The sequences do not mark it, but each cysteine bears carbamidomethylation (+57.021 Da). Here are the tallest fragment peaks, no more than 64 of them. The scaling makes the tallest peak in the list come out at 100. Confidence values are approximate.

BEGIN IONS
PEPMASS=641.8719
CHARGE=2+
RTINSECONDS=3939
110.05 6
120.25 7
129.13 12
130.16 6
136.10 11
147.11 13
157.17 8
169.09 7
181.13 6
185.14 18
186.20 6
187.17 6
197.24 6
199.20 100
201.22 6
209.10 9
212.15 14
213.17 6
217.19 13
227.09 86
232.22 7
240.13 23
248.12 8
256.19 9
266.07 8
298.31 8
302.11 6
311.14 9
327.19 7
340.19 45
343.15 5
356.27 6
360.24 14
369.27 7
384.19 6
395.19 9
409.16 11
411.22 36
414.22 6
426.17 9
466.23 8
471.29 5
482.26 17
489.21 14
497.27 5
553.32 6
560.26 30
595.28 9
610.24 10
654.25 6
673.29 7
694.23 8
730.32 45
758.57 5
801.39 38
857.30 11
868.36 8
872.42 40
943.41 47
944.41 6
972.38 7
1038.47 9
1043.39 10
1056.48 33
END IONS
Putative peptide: [Acetyl]-AILAAAGIAENVK - 90%
Modifications: acetylation on the N-terminus | Monoisotopic mass: 1281.7293 Da | Precursor error: -0.0 ppm | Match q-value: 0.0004 | Neutral mass: 1281.729 Da
Peak annotations: 147.11 -> y1; 360.24 -> y3; 489.21 -> y4; 560.26 -> y5; 673.29 -> y6; 730.32 -> y7; 801.39 -> y8; 872.42 -> y9; 943.41 -> y10; 1056.48 -> y11; 227.09 -> b2; 340.19 -> b3; 411.22 -> b4; 482.26 -> b5; 553.32 -> b6; 610.24 -> b7; 129.13 -> y1-H2O; 343.15 -> y3-NH3; 471.29 -> y4-H2O; 1038.47 -> y11-H2O; 209.10 -> b2-H2O; 199.20 -> a2; 944.41 -> y10 M+1

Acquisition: Sample from Salmonella phage SPN3US. Experimental condition: material: cells; medium: M9CA medium with glucose. The digest was prepared with trypsin. Run on Orbitrap Fusion Lumos. Fragment m/z values are accurate only to about 0.5.